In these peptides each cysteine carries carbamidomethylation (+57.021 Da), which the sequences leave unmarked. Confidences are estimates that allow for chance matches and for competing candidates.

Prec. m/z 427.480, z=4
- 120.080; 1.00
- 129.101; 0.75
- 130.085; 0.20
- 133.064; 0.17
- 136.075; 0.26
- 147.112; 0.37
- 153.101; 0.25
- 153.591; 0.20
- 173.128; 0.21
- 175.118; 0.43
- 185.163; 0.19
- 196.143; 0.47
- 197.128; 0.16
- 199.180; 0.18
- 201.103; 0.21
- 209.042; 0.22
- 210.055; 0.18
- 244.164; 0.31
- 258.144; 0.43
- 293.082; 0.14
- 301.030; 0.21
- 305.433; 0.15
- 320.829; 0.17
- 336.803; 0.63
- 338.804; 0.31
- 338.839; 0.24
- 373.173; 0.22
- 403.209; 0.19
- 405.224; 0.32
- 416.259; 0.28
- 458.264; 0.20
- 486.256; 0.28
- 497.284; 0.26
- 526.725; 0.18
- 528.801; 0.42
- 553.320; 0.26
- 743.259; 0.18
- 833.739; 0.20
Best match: KEDIPMLAHHFLQK
Conf.: probable
Mods: none
Chemical formula: C78H123N21O20S
Calculated monoisotopic mass: 1705.8974 Da
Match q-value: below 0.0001
Protein's organism: Nitrospira moscoviensis
Precursor neutral mass: 1705.891 Da
Order not fixed by the main ion series: K1-E2, P5-M6, L7-A8, H9-Q13
Peaks accounted for:
y1 147.11
y6(2+) 405.22
y8(2+) 497.28
b2 258.14
b3 373.17
b4 486.26
y1-H2O 129.10
y1-NH3 130.09
F immonium 120.08

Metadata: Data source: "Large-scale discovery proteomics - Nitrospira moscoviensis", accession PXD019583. Species sampled: Nitrospira moscoviensis. Sample details: run type: fraction series; strain: M-1; genome: NZ_CP011801.1; material: cells; medium: NOB mineral salts medium with nitrite; setting: membrane bioreactor, steady state; extract: soluble protein fraction, high pH reversed-phase fractionated; fraction: high pH fraction 6. Digested with trypsin. Mass spectrometer: Q Exactive.